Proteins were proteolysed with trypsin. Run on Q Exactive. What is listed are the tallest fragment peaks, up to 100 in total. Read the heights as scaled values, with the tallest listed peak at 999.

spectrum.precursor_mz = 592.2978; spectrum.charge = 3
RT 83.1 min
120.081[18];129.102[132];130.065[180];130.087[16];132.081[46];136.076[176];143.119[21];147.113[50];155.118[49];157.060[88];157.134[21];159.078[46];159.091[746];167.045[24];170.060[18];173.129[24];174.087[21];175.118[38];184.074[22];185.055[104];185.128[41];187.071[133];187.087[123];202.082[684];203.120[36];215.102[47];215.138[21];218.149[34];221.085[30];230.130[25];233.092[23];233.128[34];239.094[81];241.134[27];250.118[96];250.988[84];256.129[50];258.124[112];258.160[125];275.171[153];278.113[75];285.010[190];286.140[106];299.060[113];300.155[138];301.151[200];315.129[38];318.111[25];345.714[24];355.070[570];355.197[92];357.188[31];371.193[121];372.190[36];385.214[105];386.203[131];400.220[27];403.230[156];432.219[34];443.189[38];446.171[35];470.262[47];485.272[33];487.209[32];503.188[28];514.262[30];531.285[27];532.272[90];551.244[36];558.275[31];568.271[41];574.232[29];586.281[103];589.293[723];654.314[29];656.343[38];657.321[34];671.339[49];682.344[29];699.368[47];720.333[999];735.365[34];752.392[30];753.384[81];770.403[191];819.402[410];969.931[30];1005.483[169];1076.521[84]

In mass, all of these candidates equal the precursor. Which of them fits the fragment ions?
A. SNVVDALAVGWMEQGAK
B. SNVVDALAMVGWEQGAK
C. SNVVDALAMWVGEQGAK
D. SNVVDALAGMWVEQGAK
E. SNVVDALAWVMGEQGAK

Choice E (SNVVDALAWVMGEQGAK). b and y ions that find a matching peak: 13 for A, 13 for B, 14 for C, 13 for D and 16 for E.

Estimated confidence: 99%
What each peak is: y1-H2O = 129.10 | y1-NH3 = 130.09 | y1 = 147.11 | AL-CO internal = 157.13 | DA-CO internal = 159.08 | Imm-W = 159.09 | a2 = 174.09 | b2-H2O = 184.07 | b2-NH3 = 185.06 | AL internal = 185.13 | DA internal = 187.07 | b2 = 202.08 | VD internal = 215.10 | y2 = 218.15 | y5-NH3^2 = 258.12 | y3 = 275.17 | VDA internal = 286.14 | DAL internal = 300.16 | b3 = 301.15 | GEQ internal = 315.13 | MGE internal = 318.11 | AWV internal = 357.19 | DALA internal = 371.19 | DALA internal iso1 = 372.19 | y4-H2O = 385.21 | y4-NH3 = 386.20 | b4 = 400.22 | y4 = 403.23 | MGEQ internal = 446.17 | y5-H2O = 514.26 | y5 = 532.27 | b6-H2O = 568.27 | b6 = 586.28 | y6 = 589.29 | b7-NH3 = 682.34 | b7 = 699.37 | y7 = 720.33 | b8-H2O = 752.39 | b8-NH3 = 753.38 | b8 = 770.40 | y8 = 819.40 | y9 = 1005.48 | y10 = 1076.52